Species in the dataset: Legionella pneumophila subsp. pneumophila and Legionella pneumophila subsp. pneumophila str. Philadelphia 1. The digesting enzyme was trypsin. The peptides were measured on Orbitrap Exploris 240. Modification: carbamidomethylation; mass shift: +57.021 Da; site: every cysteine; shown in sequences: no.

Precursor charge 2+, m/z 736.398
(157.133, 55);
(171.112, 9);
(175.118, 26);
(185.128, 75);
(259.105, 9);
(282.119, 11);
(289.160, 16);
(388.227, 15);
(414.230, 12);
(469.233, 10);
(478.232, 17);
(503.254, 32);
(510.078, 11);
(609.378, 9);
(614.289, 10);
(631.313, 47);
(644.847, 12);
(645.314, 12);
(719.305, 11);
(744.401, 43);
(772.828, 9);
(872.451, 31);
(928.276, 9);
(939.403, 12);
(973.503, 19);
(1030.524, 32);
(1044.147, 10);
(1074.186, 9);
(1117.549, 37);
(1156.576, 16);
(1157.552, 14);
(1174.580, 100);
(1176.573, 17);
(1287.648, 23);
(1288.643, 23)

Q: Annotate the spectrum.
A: {"a2": 157.133, "internal LG": 171.112, "y1": 175.118, "b2": 185.128, "y2": 289.160, "y3": 388.227, "y4": 503.254, "y5-NH3": 614.289, "y5": 631.313, "y6": 744.401, "y7": 872.451, "y8": 973.503, "y9": 1030.524, "y10": 1117.549, "y11-H2O": 1156.576, "y11-NH3": 1157.552, "y11": 1174.580, "y12": 1287.648, "y12 M+1": 1288.643}

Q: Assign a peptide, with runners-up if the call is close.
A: IALGSGTQIQDVNR
Reliability: very strong, 99%